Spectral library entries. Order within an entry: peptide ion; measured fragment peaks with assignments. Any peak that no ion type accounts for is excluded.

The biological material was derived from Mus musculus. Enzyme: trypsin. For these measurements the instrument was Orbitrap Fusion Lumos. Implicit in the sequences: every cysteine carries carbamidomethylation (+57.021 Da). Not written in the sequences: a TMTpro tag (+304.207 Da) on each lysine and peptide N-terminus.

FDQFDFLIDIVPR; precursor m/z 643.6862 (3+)
120.081 100 F immonium
158.092 3 y1-NH3
175.119 16 y1
201.123 6 internal ID-CO
229.118 9 internal ID
235.107 7 internal FD-CO
255.145 25 y2-NH3
263.102 14 internal FD
272.171 26 y2
305.214 12 cleaved tag
342.202 10 internal LID
354.213 4 y3-NH3
371.240 12 y3
424.288 4 a1
452.282 22 b1
484.324 62 y4
567.310 52 b2
599.351 64 y5
667.372 7 a3
695.368 69 b3
712.435 63 y6
825.518 24 y7
957.462 39 b5
972.586 6 y8
1076.536 8 a6
1104.531 25 b6
1217.614 4 b7
Match confidence: confident, 99%

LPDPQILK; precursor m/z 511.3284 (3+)
305.214 12 cleaved tag
339.202 2 internal PQI
390.303 8 a1
418.298 52 b1
438.198 2 internal PDPQ
451.319 50 y1
515.351 3 b2
564.403 49 y2
630.377 100 b3
677.487 16 y3
727.430 7 b4
788.519 5 y4-NH3
827.492 3 a5
855.488 16 b5
885.572 2 y5-NH3
Match confidence: confident, 99%

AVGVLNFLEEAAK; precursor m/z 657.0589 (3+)
120.080 58 F immonium
228.134 22 internal LN
243.133 9 internal LE
259.092 6 internal EE
305.214 14 cleaved tag
376.251 11 b1
451.319 74 y1
475.319 14 b2
505.330 8 y2-NH3
522.356 59 y2
532.341 34 b3
593.393 28 y3
603.414 8 a4
631.409 100 b4
722.435 16 y4
744.493 65 b5
851.478 19 y5
858.535 90 b6
1005.603 69 b7
1118.685 7 b8
Match confidence: confident, 99%